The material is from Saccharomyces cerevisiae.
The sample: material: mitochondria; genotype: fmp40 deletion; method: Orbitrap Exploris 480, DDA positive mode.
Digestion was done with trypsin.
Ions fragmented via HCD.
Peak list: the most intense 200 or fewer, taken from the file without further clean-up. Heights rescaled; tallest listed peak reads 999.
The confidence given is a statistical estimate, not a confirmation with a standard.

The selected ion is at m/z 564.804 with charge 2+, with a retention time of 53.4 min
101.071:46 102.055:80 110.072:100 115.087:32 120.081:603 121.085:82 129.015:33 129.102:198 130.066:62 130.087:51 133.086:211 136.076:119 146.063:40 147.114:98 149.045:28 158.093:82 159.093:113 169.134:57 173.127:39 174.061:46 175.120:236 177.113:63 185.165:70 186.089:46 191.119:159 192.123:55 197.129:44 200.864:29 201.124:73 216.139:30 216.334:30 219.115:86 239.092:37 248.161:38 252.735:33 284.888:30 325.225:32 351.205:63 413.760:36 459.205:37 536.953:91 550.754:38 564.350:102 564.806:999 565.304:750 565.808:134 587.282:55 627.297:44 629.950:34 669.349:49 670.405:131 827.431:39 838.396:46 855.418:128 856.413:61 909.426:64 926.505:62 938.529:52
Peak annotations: y1 = 175.120, y5 = 670.405, y6++ = 413.760, b1 = 174.061, b3 = 459.205, b5 = 669.349, b6 = 855.418, y1-NH3 = 158.093, y7-NH3 = 938.529, b6-NH3 = 838.396, a1 = 146.063, a6 = 827.431, precursor++ = 564.806, immonium E = 102.055, immonium W = 159.093, precursor++ M+1 = 565.304, precursor++ M+2 = 565.808
Possible identities:
1. [Acetyl]-MERPLWVR	99%
Calculated monoisotopic mass: 1127.5910 Da; Bond coverage: 6 of 7; Source protein: Assembly factor CBP4 (CBP4, P37267); Protein positions: 1-8